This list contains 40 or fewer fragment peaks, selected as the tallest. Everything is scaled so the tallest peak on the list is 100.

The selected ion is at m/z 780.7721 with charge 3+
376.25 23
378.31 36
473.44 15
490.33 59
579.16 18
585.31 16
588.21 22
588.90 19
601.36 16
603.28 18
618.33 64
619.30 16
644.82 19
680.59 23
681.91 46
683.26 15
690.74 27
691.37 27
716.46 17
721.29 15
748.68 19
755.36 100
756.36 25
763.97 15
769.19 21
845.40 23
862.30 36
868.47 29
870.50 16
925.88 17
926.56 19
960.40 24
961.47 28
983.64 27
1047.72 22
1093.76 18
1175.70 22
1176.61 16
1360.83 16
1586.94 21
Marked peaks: 376.25 y1, 378.31 y4++, 490.33 y2, 579.16 b9-H2O++, 585.31 b3, 588.21 b9++, 601.36 y3-NH3, 618.33 y3, 619.30 y3 isotope, 644.82 b10++, 680.59 b11++, 681.91 y11-H2O++, 691.37 y11++, 716.46 b4, 748.68 y12++, 755.36 y4, 756.36 y4 isotope, 845.40 b5, 862.30 b14++, 868.47 y5, 925.88 b15++, 960.40 b6
Leading candidate: [+229.1629]-LIEMEN[+0.9840]SGALALLHQNK[+229.1629]
Match probability: 98%
PTMs: a TMT 6/10/11-plex tag on the N-terminus, deamidation on N6 and a TMT 6/10/11-plex tag on K17; Calculated mass: 2339.2925 Da; Intensity explained: 66%; Protein match: Cullin 1 (PAPYR_2292, A0ABQ8UQZ9); Protein positions: 317-333; Observed mass: 2339.294 Da; Stretches of unproven order: L1-E3, S7-A9

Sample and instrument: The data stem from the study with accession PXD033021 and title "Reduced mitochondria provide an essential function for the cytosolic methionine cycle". Species sampled: Paratrimastix pyriformis. Sample details: material: cells; tmt channels: differential centrifugation subcellular fractions (LOPIT). Proteins were proteolysed with trypsin. Spectra were acquired by CID fragmentation; the instrument was Orbitrap Fusion. Expect fragment mass errors of up to 0.5 m/z.